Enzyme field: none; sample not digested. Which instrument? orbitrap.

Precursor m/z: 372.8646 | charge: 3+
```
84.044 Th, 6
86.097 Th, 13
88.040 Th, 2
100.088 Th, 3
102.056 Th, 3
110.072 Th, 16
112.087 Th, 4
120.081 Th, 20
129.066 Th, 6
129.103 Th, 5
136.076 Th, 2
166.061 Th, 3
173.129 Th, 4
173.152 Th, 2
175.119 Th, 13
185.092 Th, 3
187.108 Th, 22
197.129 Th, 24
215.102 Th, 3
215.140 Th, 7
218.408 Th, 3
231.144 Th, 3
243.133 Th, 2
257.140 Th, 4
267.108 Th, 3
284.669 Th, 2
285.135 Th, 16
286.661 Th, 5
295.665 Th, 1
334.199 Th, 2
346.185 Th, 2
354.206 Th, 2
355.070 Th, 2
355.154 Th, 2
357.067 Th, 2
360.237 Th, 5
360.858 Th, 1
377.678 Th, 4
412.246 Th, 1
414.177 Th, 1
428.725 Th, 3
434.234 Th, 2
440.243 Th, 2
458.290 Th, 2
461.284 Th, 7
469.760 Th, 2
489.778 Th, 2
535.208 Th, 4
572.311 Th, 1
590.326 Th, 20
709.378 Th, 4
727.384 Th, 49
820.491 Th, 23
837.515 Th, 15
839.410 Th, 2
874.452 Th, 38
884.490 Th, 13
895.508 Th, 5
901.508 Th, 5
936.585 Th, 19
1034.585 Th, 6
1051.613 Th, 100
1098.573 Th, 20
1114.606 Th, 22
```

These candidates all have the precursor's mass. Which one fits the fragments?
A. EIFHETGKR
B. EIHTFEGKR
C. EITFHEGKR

A; EIFHETGKR.

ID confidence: near certain
Annotation: 727.384 y_6 | 874.452 y_7 | 590.326 y_5 | 120.081 immonium F | 110.072 immonium H | 86.097 immonium L/I | 175.119 y_1 | 461.284 y_4 | 215.140 a_2 | 84.044 immonium E-H2O | 286.661 y_5-H2O(2+) | 360.237 y_3 | 709.378 y_6-H2O | 112.087 immonium R-NH3 | 428.725 y_7-H2O(2+) | 102.056 a_1 | 231.144 y_4(2+) | 243.133 b_2 | 572.311 y_5-H2O | 295.665 y_5(2+) | 414.177 int. FHE